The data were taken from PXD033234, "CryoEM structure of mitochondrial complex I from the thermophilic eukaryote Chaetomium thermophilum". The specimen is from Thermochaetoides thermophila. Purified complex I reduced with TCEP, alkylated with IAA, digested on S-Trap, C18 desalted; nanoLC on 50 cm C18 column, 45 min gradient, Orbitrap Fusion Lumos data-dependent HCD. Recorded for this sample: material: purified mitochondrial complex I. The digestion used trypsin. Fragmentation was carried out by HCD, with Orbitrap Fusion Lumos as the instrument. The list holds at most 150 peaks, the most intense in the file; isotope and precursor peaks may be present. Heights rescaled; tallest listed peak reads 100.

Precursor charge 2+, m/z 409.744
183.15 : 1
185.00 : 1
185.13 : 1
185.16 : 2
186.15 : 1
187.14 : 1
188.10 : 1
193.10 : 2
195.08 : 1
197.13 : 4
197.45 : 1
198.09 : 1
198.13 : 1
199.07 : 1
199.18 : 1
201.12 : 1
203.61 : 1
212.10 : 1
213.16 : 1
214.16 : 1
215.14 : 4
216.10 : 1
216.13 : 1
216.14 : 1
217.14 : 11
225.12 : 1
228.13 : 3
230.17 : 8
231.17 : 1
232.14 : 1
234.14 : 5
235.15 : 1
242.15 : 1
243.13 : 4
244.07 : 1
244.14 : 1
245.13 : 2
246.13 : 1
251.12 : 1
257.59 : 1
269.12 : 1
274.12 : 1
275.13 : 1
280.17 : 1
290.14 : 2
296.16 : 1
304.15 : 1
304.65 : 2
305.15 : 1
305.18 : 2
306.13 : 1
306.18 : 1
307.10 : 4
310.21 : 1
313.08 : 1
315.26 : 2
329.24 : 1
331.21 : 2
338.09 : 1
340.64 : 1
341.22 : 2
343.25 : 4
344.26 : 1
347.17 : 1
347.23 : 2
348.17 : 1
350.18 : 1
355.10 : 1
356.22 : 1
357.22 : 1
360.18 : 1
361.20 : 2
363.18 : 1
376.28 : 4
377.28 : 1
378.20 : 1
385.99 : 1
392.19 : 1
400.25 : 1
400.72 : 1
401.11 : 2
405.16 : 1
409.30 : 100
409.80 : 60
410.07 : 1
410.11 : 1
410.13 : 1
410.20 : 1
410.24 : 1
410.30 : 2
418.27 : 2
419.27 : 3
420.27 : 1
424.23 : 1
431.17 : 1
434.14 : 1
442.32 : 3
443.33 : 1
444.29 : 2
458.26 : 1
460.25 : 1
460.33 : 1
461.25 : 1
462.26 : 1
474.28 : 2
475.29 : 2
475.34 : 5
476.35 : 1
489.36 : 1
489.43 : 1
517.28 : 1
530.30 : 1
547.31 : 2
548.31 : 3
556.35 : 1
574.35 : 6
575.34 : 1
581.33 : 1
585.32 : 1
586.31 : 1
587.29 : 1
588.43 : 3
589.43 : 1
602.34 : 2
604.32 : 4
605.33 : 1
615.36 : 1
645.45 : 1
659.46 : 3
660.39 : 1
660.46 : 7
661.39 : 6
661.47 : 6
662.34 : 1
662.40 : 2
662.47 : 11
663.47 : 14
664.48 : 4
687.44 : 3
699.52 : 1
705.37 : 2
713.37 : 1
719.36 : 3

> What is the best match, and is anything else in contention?
MLVQLSK 95%

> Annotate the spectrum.
- y2-H2O, 216.13
- a2, 217.14
- y2, 234.14
- y2 isotope, 235.15
- b2, 245.13
- y3, 347.23
- y4-NH3, 458.26
- y4, 475.29
- y5-H2O, 556.35
- y5, 574.35
- y6, 687.44

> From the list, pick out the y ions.
y2, y3, y4, y5 and y6.

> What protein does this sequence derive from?
T-complex protein 1 subunit delta (CTHT_0054460, G0SBR0, Chaetomium thermophilum), residues 106 to 112.

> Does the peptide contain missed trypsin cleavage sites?
No missed cleavages.

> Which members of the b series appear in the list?
b2.